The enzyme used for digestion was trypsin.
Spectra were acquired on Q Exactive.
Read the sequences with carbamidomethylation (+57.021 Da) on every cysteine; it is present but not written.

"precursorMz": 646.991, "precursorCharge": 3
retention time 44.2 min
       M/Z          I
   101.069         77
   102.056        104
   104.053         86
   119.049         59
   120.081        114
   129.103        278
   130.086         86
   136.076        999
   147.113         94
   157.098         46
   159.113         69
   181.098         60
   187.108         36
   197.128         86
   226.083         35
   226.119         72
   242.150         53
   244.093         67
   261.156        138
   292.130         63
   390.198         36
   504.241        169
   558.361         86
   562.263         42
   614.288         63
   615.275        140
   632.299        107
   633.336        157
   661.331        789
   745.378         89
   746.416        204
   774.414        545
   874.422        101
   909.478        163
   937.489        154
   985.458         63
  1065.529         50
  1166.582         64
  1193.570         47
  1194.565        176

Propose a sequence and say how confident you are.
VFREEIYQEIQNENK
How sure: 0.99

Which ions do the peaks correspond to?
102.056 = E immonium | 120.081 = F immonium | 129.103 = y1-H2O | 130.086 = y1-NH3 | 136.076 = Y immonium | 147.113 = y1 | 226.083 = internal NE-H2O | 242.150 = internal IQ | 244.093 = internal NE | 261.156 = y2 | 292.130 = internal YQ | 390.198 = y3 | 504.241 = y4 | 562.263 = internal FREE | 614.288 = y5-H2O | 615.275 = y5-NH3 | 632.299 = y5 | 633.336 = a5 | 661.331 = b5 | 745.378 = y6 | 746.416 = a6 | 774.414 = b6 | 874.422 = y7 | 909.478 = a7 | 937.489 = b7 | 985.458 = y8-NH3 | 1065.529 = b8 | 1166.582 = a9 | 1194.565 = b9

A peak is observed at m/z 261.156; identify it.
That's y2 at m/z 261.156, in other words the last 2 residues (NK), charge 1+.

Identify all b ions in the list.
b5, b6, b7, b8 and b9.

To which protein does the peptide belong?
Translational regulator CsrA (csrA, S5ZPZ3, Treponema pedis), residues 42 to 56.